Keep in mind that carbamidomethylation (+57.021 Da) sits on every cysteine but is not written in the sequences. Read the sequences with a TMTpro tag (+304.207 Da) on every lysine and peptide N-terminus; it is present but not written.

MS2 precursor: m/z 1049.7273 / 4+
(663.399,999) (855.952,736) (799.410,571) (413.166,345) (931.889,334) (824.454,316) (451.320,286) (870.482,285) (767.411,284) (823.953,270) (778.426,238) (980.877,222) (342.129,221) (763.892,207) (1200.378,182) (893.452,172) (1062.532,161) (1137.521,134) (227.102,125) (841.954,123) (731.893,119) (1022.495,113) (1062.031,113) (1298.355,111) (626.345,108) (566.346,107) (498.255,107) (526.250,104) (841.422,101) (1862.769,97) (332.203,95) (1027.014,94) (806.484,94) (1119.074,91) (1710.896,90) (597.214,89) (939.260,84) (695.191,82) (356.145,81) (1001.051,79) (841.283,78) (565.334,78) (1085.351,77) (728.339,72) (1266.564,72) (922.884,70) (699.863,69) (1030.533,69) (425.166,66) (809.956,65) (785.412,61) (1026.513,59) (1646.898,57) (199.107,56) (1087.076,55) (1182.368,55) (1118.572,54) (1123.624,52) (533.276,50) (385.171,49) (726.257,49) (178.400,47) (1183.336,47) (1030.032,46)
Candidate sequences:
  M[+15.9949]LPHAPGVQM[+15.9949]QAIPEDAIPEES[+79.9663]GDEDEDDPDK (99%)
Formula: C161[13C]14H274N39[15N]4O69PS2
Theoretical neutral mass: 4194.8784 Da
Error: +0.4 ppm
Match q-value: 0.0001
Protein: Histone deacetylase 1 (HDAC1, Q13547)
Residues: 372-403
Neutral mass: 4194.880 Da
Residues whose order the peaks leave open: M1-L2, P3-A5, P6-V8, P14-D16, P19-D24
Peaks accounted for:
(663.399,999) [y3] (855.952,736) [b13^2+] (799.410,571) [b12^2+] (413.166,345) [PEDA internal] (931.889,334) [y14-H3PO4^2+] (824.454,316) [unassigned] (451.320,286) [y1] (870.482,285) [b5] (767.411,284) [unassigned] (823.953,270) [unassigned] (778.426,238) [y4] (980.877,222) [y14^2+] (342.129,221) [PED internal] (763.892,207) [b11^2+] (1200.378,182) [unassigned] (893.452,172) [y5] (1062.532,161) [b17^2+ isotope] (1137.521,134) [y7] (227.102,125) [PE internal] (841.954,123) [unassigned] (731.893,119) [unassigned] (1022.495,113) [y6] (1062.031,113) [b17^2+] (1298.355,111) [unassigned] (626.345,108) [b9^2+] (566.346,107) [y2] (498.255,107) [unassigned] (526.250,104) [PEDAI internal] (841.422,101) [unassigned] (1862.769,97) [y14-H3PO4] (332.203,95) [y3^2+] (1027.014,94) [b16^2+ isotope] (806.484,94) [b5-CH4SO] (1119.074,91) [b18^2+ isotope] (1710.896,90) [b13] (597.214,89) [unassigned] (939.260,84) [unassigned] (695.191,82) [PEES[+79.9663]GD internal] (356.145,81) [PEE internal] (1001.051,79) [unassigned] (841.283,78) [unassigned] (565.334,78) [b2] (1085.351,77) [unassigned] (728.339,72) [unassigned] (1266.564,72) [y8] (922.884,70) [unassigned] (699.863,69) [b10^2+] (1030.533,69) [unassigned] (425.166,66) [unassigned] (809.956,65) [unassigned] (785.412,61) [unassigned] (1026.513,59) [b16^2+] (1646.898,57) [b13-CH4SO] (199.107,56) [PE-CO internal] (1087.076,55) [unassigned] (1182.368,55) [unassigned] (1118.572,54) [b18^2+] (1123.624,52) [b8] (533.276,50) [unassigned] (385.171,49) [unassigned] (726.257,49) [unassigned] (178.400,47) [unassigned] (1183.336,47) [unassigned] (1030.032,46) [unassigned]

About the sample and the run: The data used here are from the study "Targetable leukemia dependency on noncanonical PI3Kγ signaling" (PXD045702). Organism: Homo sapiens. Recorded for this sample: extract: phosphopeptide enrichment (Fe-NTA). The proteins were cleaved with trypsin. Spectra were recorded on Orbitrap Fusion Lumos using HCD fragmentation.